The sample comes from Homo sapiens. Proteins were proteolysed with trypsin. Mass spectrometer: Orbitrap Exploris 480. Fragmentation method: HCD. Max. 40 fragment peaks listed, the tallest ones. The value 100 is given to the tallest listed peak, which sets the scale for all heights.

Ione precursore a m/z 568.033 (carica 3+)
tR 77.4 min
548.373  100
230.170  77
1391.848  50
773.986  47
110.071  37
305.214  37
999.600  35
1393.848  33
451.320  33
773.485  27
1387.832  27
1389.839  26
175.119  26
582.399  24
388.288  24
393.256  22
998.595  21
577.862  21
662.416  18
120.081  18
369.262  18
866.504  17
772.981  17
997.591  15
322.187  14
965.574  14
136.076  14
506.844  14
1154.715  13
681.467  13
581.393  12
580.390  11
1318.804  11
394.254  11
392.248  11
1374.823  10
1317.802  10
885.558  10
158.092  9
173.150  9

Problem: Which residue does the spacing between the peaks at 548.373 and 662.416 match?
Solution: The observed gap, 114.043, agrees with the residue mass of asparagine (N), 114.043.

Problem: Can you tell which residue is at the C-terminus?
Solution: Lysine [K].

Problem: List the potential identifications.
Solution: (+304.21)-K(+304.21)VGFNPK(+304.21) 0.99

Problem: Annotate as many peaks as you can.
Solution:
120.08	immonium F
305.21	intact tag
369.26	b1^2
451.32	y1
548.37	y2
577.86	b5^2
662.42	y3
866.50	y5
965.57	y6
1154.72	b5